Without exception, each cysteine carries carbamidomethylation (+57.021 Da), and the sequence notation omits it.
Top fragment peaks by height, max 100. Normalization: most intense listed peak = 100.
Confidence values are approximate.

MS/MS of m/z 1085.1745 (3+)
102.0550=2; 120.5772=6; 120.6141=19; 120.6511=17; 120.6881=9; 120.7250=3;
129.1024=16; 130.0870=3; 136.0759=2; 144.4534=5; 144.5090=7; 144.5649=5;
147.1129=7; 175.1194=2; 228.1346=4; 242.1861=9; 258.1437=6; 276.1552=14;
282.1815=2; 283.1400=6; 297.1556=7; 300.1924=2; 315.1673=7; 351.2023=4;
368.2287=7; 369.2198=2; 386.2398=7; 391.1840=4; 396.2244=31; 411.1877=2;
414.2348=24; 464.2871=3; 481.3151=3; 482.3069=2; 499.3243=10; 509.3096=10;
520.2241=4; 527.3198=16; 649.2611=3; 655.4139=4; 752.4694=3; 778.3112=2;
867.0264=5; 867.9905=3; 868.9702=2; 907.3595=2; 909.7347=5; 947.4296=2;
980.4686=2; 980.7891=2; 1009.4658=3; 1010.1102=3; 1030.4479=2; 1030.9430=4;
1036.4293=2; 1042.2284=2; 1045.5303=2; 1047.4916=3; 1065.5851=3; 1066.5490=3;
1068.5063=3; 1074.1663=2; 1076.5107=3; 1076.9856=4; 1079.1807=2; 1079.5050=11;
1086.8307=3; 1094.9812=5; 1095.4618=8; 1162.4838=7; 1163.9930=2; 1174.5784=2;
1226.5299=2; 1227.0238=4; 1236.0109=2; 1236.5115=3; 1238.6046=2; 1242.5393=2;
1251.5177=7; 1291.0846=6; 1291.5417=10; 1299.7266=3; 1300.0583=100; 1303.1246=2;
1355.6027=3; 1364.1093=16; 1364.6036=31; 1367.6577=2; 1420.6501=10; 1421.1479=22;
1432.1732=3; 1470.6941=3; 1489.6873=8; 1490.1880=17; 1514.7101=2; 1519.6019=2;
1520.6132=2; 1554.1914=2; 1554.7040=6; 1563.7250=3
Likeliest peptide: GGLSVIKPPTDEQQQRPQEEEEEEEDEK, high, 99%
Formula: C134H213N37O57
Monoisotopic mass: 3252.4906 Da
Share of listed intensity explained: 71%
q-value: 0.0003
Measured neutral mass: 3252.502 Da
Peak assignments:
147.11,y1
276.16,y2
391.18,y3
520.22,y4
649.26,y5
778.31,y6
907.36,y7
1519.60,y12
1030.45,y16(2+)
1251.52,y20(2+)
1300.06,y21(2+)
1364.11,y22(2+)
1420.65,y23(2+)
1009.47,y25(3+)
228.13,b3
315.17,b4
414.23,b5
527.32,b6
655.41,b7
752.47,b8
1065.59,b11
1238.60,b22(2+)
1303.12,b23(2+)
1367.66,b24(2+)
1432.17,b25(2+)
1489.69,b26(2+)
1554.19,b27(2+)
129.10,y1-H2O
130.09,y1-NH3
258.14,y2-H2O
1242.54,y20-H2O(2+)
1291.54,y21-NH3(2+)
1355.60,y22-NH3(2+)
297.16,b4-H2O
396.22,b5-H2O
509.31,b6-H2O
368.23,b8-NH3(2+)
386.24,a5
499.32,a6
1079.18,prec-H2O(3+)
1079.51,prec-NH3(3+)
242.19,IK internal
282.18,LSV-H2O internal
300.19,LSV internal
411.19,PPTD internal
102.06,immonium E
1030.94,y16(2+) 13C
1364.60,y22(2+) 13C
1421.15,y23(2+) 13C
1490.19,b26(2+) 13C
1520.61,y12 13C
1554.70,b27(2+) 13C

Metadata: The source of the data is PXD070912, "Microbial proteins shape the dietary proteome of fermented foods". The sample: material: tempeh; extract: SDS lysate, S-Trap tryptic peptides. Protein digestion was performed with trypsin. Peptides were fragmented with HCD and the spectra were recorded on Orbitrap Exploris 480.